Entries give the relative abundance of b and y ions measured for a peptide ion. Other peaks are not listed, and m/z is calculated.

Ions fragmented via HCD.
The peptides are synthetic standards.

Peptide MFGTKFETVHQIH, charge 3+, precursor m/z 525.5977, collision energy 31
<pre>
156.077, 100 y1
267.643, 9 y4(2+)
269.161, 11 y2
279.116, 6 b2
336.138, 2 b3
367.701, 1 y6(2+)
397.219, 5 y3
432.222, 2 y7(2+)
505.756, 3 y8(2+)
534.278, 15 y4
569.804, 9 y9(2+)
620.328, 4 y10(2+)
633.347, 4 y5
648.838, 30 y11(2+)
653.816, 5 b11(2+)
722.373, 22 y12(2+)
734.394, 5 y6
863.437, 5 y7
942.439, 2 b8
1010.505, 8 y8
</pre>

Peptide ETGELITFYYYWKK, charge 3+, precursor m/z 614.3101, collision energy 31
<pre>
147.113, 24 y1
231.098, 15 b2
275.208, 29 y2
288.119, 18 b3
312.679, 3 y4(2+)
394.211, 8 y5(2+)
417.162, 5 b4
461.287, 39 y3
475.742, 18 y6(2+)
530.246, 8 b5
549.276, 37 y7(2+)
599.800, 100 y8(2+)
624.350, 47 y4
643.330, 6 b6
656.342, 65 y9(2+)
712.884, 52 y10(2+)
777.406, 3 y11(2+)
787.414, 68 y5
805.916, 24 y12(2+)
856.440, 3 y13(2+)
950.477, 90 y6
1097.546, 56 y7
1198.593, 94 y8
1311.677, 11 y9
</pre>

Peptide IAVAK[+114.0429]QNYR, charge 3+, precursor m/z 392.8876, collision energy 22
<pre>
175.119, 6 y1
185.128, 41 b2
284.197, 5 b3
299.190, 2 b5(2+)
338.182, 10 y2
411.714, 30 y5(2+)
447.233, 64 y6(2+)
452.225, 23 y3
496.767, 100 y7(2+)
532.286, 88 y8(2+)
580.284, 32 y4
597.372, 1 b5
822.422, 15 y5
893.459, 23 y6
</pre>

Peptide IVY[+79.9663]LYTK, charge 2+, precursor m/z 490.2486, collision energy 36
<pre>
147.113, 32 y1
213.160, 20 b2
248.160, 67 y2
411.224, 55 y3
433.707, 5 y6(2+)
456.189, 100 b3
524.308, 27 y4
569.273, 6 b4
767.338, 81 y5
866.406, 56 y6
</pre>

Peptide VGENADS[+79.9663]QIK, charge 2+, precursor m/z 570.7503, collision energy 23
<pre>
147.113, 48 y1
157.097, 29 b2
260.197, 13 y2
286.140, 42 b3
400.183, 16 b4
471.220, 15 b5
492.705, 35 y8(2+)
555.254, 23 y4
586.247, 14 b6
670.281, 44 y5
741.318, 54 y6
855.361, 62 y7
984.403, 29 y8
994.388, 19 b9
1041.425, 100 y9
</pre>

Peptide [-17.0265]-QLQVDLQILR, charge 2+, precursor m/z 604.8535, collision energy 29
<pre>
175.119, 14 y1
225.123, 12 b2
288.203, 17 y2
321.719, 1 y5(2+)
353.182, 100 b3
401.287, 19 y3
452.250, 11 b4
492.795, 2 y8(2+)
529.346, 28 y4
567.277, 20 b5
642.430, 29 y5
680.361, 5 b6
757.457, 89 y6
856.525, 41 y7
921.504, 3 b8
984.584, 1 y8
</pre>

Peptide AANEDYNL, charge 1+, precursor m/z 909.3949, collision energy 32
<pre>
143.081, 39 b2
246.145, 35 y2
257.124, 73 b3
386.167, 54 b4
409.208, 10 y3
501.194, 100 b5
664.257, 43 b6
778.300, 13 b7
</pre>

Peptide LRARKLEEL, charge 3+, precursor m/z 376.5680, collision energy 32
<pre>
132.102, 50 y1
249.169, 14 b4(2+)
270.192, 5 b2
313.216, 32 b5(2+)
341.230, 1 b3
369.758, 11 b6(2+)
434.280, 100 b7(2+)
497.331, 15 b4
498.801, 91 b8(2+)
507.806, 29 y8(2+)
</pre>

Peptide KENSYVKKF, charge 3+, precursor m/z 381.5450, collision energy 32
<pre>
166.086, 30 y1
258.145, 7 b2
261.176, 5 y4(2+)
294.181, 100 y2
342.708, 5 y5(2+)
372.188, 14 b3
386.224, 5 y6(2+)
422.276, 60 y3
425.227, 2 b7(2+)
443.245, 2 y7(2+)
459.220, 21 b4
507.766, 5 y8(2+)
521.345, 23 y4
622.283, 7 b5
684.408, 9 y5
721.352, 5 b6
771.440, 7 y6
849.446, 5 b7
</pre>

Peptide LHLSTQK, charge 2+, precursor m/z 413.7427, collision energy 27
<pre>
147.113, 18 y1
251.150, 61 b2
275.171, 3 y2
357.201, 100 y6(2+)
364.234, 12 b3
376.219, 5 y3
463.251, 15 y4
576.335, 67 y5
680.373, 2 b6
713.394, 8 y6
</pre>